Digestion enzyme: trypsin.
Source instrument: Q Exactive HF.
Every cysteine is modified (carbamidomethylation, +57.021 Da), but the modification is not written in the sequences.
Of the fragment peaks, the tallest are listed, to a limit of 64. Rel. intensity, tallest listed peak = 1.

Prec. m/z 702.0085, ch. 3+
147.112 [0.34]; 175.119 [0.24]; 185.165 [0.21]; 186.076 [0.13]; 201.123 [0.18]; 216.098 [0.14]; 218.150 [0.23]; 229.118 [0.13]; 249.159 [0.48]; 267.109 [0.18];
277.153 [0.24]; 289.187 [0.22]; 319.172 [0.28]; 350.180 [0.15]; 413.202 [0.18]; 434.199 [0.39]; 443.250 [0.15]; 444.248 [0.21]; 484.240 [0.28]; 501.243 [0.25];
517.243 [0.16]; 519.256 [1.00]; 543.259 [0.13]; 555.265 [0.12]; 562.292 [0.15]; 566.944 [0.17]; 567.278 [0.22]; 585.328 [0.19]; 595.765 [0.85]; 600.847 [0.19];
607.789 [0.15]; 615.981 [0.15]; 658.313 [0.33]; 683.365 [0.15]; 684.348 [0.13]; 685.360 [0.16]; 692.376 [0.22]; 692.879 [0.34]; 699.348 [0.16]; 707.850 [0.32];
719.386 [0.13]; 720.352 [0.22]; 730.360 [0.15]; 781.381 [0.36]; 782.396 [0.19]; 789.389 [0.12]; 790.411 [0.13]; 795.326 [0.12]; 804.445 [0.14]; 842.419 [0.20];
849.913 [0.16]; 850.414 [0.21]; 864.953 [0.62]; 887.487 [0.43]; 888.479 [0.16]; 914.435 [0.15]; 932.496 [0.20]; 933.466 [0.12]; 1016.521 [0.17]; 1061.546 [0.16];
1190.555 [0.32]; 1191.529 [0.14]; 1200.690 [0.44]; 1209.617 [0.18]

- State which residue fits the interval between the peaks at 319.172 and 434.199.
  The spacing comes out at 115.027. That corresponds to asparagine (N) with deamidation, residue mass 115.027.

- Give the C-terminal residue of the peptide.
  Arginine, symbol R.

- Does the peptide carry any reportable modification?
  The answer is yes: deamidation on N15.

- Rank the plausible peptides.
  YIEHFVTGSLEEHKN(deam)GSR [very strong]

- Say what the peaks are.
  175.119,y1
319.172,y3
434.199,y4
562.292,y5
699.348,y6
350.180,y6^2
607.789,y11^2
658.313,y12^2
707.850,y13^2
781.381,y14^2
849.913,y15^2
566.944,y15^3
914.435,y16^2
277.153,b2
543.259,b4
789.389,b6
249.159,a2
567.278,y15^3 13C
850.414,y15^2 13C